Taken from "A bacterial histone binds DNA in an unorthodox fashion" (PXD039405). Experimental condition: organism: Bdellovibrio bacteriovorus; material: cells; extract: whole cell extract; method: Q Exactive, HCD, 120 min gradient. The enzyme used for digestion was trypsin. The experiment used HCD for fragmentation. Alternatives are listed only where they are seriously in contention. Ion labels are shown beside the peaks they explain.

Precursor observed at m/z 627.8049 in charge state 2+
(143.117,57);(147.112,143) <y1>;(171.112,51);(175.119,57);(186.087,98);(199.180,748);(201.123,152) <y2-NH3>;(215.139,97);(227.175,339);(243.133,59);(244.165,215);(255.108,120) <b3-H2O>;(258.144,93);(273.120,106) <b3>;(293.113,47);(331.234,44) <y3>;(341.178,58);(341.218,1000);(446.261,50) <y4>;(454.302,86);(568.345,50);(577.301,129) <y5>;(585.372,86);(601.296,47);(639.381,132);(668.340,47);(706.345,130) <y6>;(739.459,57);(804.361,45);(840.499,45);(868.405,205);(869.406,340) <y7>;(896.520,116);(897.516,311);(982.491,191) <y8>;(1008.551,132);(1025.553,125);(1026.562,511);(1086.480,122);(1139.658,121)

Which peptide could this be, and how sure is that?
GSQIYEMDLAK
Confidence: 99%
Likely also present: ILEGTVANLPPK, charge 2, m/z 626.37; its peaks: 227.18 (b2); 244.17 (y2); 341.22 (y3); 454.30 (y4); 568.35 (y5); 639.38 (y6); 896.52 (y9)